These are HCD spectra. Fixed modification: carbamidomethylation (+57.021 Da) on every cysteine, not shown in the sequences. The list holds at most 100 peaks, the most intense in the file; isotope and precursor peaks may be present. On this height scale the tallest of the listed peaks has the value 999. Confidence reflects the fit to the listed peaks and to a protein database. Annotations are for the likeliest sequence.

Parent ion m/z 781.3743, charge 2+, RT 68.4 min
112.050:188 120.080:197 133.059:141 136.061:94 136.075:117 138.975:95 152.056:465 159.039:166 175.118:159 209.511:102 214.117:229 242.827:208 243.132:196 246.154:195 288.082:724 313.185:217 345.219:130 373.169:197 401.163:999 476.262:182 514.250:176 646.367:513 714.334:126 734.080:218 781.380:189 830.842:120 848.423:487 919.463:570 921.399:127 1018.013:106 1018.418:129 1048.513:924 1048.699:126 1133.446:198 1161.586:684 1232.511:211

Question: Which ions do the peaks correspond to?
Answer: y1 +R at 175.118, y2 +A at 246.154, y3 +V at 345.219, y4 +M at 476.262, y6 +GI at 646.367, y8 +SD at 848.423, y9 +A at 919.463, y10 +E at 1048.513, y11 +L at 1161.586, b1 +(+43.01)-D at 159.039, b2 +E at 288.082, b3 +I at 401.163, b4 +L at 514.250, b6 +EA at 714.334, a3 at 373.169, p 2+ at 781.380, internal-EI at 243.132

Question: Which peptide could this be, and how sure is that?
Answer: (+43.01)-DEILEASDGIMVAR (prob. 90%)

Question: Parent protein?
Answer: Pyruvate kinase PKM (PKM, P14618), residues 281 to 294.